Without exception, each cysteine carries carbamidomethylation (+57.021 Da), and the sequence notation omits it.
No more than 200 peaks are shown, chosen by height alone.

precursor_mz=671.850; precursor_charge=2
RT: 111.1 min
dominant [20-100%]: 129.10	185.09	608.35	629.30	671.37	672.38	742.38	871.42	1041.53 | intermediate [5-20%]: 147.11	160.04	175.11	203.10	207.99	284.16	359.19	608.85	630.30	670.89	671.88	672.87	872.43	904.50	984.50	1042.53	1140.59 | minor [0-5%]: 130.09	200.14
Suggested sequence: TTVGIEIPNENR
Confidence: 0.99
Formula: C56H95N17O21
Matched intensity: 47%
Bonds covered: 6 of 11
Protein: DNA translocase FtsK (ftsK, Q88FS8)
Protein positions: 431-442
Species: Pseudomonas putida
Observed mass: 1341.685 Da
Order not shown by the fragments: P8-R12
Peak labels: 175.11 [a2], 185.09 [b2-H2O], 203.10 [b2], 284.16 [b3-H2O], 359.19 [b4], 629.30 [y5], 630.30 [y5 M+1], 742.38 [y6], 871.42 [y7], 872.43 [y7 M+1], 984.50 [y8], 1041.53 [y9], 1042.53 [y9 M+1], 1140.59 [y10]

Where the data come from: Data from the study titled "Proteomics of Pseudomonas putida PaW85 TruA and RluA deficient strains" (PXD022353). The biological source of the sample is Pseudomonas putida KT2440. Protease for the digest: trypsin. Instrument = LTQ Orbitrap XL.